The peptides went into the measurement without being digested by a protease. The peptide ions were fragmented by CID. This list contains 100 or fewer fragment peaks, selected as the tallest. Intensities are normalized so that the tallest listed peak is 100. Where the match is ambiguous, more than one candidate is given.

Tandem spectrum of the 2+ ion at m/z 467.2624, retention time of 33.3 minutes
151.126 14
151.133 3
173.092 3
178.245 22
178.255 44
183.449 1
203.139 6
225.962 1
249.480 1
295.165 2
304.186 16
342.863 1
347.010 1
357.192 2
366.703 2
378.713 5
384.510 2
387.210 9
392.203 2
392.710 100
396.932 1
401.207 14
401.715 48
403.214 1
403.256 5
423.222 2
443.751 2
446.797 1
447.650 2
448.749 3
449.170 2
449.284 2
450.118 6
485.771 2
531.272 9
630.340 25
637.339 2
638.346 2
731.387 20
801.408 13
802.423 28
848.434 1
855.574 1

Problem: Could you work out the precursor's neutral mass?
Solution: Computed: 932.510 Da. Method: (m/z − 1.00728) × 2.

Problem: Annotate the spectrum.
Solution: 173.092 = internal TA, 203.139 = y2, 304.186 = y3, 357.192 = b7-H2O²⁺, 392.710 = b8-H2O²⁺, 401.715 = b8²⁺, 403.214 = b3, 403.256 = y4, 531.272 = b5, 630.340 = b6, 731.387 = b7, 802.423 = b8

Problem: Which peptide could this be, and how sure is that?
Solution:
1. RVM[Oxidation]GAVTAL (high)

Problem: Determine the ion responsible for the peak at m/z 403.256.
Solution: mz=403.256; ion=y4; description=the last 4 residues (VTAL), charge 1+

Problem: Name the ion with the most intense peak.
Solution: At m/z 392.710 the ion is b8-H2O²⁺, which denotes the first 8 residues (RVMGAVTA), charge 2+ after loss of water.

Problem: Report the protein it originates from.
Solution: NF-kappa-B inhibitor-like protein 1 (NFKBIL1, Q9UBC1), residues 361 to 369.

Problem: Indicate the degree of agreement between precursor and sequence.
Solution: The error is -1.2 ppm, given a calculated m/z of 467.2629.